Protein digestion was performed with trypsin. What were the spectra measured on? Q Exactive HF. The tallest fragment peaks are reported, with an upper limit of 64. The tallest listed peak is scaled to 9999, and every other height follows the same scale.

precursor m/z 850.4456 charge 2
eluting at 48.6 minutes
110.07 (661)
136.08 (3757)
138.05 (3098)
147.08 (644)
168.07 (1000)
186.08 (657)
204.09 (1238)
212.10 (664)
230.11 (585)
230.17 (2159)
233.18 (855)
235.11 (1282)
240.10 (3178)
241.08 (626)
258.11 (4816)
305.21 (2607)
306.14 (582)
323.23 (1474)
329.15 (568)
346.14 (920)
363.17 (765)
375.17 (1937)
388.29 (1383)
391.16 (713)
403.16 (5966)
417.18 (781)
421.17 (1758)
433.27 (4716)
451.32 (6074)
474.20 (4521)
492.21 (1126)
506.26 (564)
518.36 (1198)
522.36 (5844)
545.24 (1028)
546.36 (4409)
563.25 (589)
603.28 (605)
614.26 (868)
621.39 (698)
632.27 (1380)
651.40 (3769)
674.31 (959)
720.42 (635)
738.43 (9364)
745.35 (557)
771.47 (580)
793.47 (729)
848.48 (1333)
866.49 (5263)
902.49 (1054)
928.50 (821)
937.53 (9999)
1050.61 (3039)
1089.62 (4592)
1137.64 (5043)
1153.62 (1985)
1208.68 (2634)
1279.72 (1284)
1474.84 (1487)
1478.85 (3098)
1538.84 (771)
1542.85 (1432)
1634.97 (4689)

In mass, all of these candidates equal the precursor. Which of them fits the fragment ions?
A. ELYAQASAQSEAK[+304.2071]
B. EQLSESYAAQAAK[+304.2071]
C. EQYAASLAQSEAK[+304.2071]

Answer: C
b and y ion matches: 6 for A, 3 for B and 14 for C.

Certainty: 0.99
Ions assigned:
* 937.53 = y6
* 738.43 = y4
* 451.32 = y1
* 403.16 = b3-H2O
* 522.36 = y2
* 866.49 = y5
* 1137.64 = y8
* 258.11 = b2
* 474.20 = b4-H2O
* 651.40 = y3
* 136.08 = imm(Y)
* 240.10 = b2-H2O
* 1050.61 = y7
* 1208.68 = y9
* 305.21 = whole tag
* 421.17 = b3
* 632.27 = b6-H2O
* 848.48 = y5-H2O
* 1279.72 = y10
* 235.11 = int(YA)
* 492.21 = b4
* 545.24 = b5-H2O
* 363.17 = int(QYA)
* 720.42 = y4-H2O
* 241.08 = b2-NH3
* 563.25 = b5
* 230.11 = a2
* 306.14 = int(YAA)
* 745.35 = b7-H2O